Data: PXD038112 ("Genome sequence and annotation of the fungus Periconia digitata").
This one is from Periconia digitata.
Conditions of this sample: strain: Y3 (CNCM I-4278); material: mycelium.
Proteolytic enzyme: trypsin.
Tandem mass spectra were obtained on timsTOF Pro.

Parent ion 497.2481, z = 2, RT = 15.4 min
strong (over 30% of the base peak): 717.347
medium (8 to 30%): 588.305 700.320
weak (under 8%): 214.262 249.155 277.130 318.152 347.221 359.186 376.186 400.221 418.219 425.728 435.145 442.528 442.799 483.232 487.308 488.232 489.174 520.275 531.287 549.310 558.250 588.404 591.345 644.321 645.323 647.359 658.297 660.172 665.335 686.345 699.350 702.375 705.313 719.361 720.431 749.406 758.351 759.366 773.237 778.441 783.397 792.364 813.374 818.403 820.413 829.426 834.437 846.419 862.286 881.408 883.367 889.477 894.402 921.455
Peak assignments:
531.287  y4
588.305  y5 +G
717.347  y6 +E
359.186  y6 2+
699.350  y6-H2O
700.320  y6-NH3
249.155  a2
Rank 1: YIEGLENR (prob. 0.85)
Mass error: -11.1 ppm | Observed mass: 992.482 Da